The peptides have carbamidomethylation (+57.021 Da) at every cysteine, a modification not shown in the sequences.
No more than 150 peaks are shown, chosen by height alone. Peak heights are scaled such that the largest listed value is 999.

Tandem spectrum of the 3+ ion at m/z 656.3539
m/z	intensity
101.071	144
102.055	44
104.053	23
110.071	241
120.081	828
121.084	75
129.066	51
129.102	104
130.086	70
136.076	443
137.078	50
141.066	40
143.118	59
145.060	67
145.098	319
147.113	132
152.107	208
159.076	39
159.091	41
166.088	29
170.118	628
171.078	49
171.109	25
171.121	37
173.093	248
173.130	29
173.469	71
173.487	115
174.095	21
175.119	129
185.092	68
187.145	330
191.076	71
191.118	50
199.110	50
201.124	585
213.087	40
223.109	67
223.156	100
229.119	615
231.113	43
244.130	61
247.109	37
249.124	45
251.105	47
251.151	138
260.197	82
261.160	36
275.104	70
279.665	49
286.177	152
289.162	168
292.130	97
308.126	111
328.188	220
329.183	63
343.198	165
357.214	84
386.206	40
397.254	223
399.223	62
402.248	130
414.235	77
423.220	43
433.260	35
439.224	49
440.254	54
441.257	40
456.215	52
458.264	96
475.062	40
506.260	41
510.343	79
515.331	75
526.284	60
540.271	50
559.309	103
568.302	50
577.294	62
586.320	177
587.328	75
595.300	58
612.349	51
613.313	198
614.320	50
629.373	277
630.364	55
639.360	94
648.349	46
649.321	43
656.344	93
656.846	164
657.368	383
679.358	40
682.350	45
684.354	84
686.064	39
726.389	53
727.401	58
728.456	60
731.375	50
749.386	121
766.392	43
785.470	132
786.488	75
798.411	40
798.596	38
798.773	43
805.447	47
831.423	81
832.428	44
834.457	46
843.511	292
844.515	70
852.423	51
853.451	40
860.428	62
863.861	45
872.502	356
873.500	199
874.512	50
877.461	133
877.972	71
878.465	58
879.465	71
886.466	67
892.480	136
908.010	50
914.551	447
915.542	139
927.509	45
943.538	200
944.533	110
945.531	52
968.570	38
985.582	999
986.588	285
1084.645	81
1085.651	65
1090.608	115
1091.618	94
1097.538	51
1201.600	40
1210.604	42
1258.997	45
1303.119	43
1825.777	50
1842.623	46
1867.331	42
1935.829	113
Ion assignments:
y1+ +K	147.113
y2+ +I	260.197
y3+ +H	397.254
y4+ +L	510.343
y6+ +AF	728.456
y7+ +G	785.470
y8+ +S	872.502
y9+ +A	943.538
y10+ +F	1090.608
b2+ +TA	173.093
b3+ +A	244.130
b4+ +K[hydroxyisobutyryl]	458.264
b5+ +Q	586.320
b6+ +Y	749.386
b7++ +Q	439.224
y1-H2O+	129.102
y1-NH3+	130.086
y14-H2O++	853.451
b4-H2O+	440.254
b6-H2O+	731.375
a2+	145.098
int AAK[hydroxyisobutyryl]	357.214
int AK[hydroxyisobutyryl]Q	414.235
int K[hydroxyisobutyryl]QY	506.260
Imm-Q	101.071
Imm-H	110.071
Imm-F	120.081
Imm-Y	136.076
Imm-F 13C	121.084
Imm-Y 13C	137.078
b5+ 13C	587.328
y8+ 13C	873.500
y8+ 13C2	874.512
y10+ 13C	1091.618
Top candidate: TAAK[hydroxyisobutyryl]QYQFASGAFLHIK
Assignment confidence: 0.85
Runners-up: anything else [0.15]
Modifications: hydroxyisobutyrylation on K4 | Precursor mass error: +4.4 ppm | Source protein: Programmed cell death 6-interacting protein (Pdcd6ip, Q9WU78) | Position in protein: 148-164

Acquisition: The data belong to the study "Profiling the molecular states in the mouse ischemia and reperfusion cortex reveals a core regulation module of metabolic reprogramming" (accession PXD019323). This sample is of Mus musculus origin. The proteins had been digested by trypsin. Peptides were fragmented with HCD and the spectra were recorded on Q Exactive Plus.